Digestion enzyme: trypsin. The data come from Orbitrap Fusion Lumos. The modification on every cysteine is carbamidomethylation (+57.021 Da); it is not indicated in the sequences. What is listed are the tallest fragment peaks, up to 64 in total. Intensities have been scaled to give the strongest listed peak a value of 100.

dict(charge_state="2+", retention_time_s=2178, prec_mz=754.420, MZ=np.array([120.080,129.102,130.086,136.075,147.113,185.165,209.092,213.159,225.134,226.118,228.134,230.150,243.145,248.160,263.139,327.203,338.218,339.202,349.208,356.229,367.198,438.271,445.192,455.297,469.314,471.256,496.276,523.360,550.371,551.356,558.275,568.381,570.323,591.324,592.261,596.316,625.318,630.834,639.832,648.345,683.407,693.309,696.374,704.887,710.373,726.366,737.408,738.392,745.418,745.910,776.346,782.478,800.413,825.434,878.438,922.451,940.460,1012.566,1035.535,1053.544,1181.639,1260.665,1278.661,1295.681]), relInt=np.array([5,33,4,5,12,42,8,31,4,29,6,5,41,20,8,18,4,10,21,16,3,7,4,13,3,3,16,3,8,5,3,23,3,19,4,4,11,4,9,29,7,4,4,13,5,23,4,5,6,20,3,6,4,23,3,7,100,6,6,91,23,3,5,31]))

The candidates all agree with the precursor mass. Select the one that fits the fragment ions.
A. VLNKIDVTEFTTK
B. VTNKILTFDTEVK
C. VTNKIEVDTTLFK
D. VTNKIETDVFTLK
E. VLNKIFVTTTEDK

A, i.e. VLNKIDVTEFTTK. Compare the matched b and y ions: 21 for A, 2 for B, 2 for C, 2 for D and 12 for E.

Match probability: 0.99
Annotated peaks:
  120.080 imm. F
  129.102 y1-H2O
  130.086 y1-NH3
  147.113 y1
  185.165 a2
  213.159 b2
  228.134 int(LN)
  230.150 y2-H2O
  243.145 int(NK)
  248.160 y2
  327.203 b3
  349.208 y3
  356.229 int(LNK)
  438.271 b4-NH3
  445.192 int(DVTE)
  455.297 b4
  469.314 int(LNKI)
  471.256 int(NKID)
  496.276 y4
  550.371 b5-H2O
  551.356 b5-NH3
  568.381 b5
  591.324 y10(2+)
  625.318 y5
  639.832 y11-NH3(2+)
  648.345 y11(2+)
  683.407 b6
  696.374 y12-NH3(2+)
  704.887 y12(2+)
  726.366 y6
  745.418 precursor-H2O(2+)
  745.910 precursor-NH3(2+)
  782.478 b7
  825.434 y7
  922.451 y8-H2O
  940.460 y8
  1012.566 b9
  1035.535 y9-H2O
  1053.544 y9
  1181.639 y10
  1278.661 y11-NH3
  1295.681 y11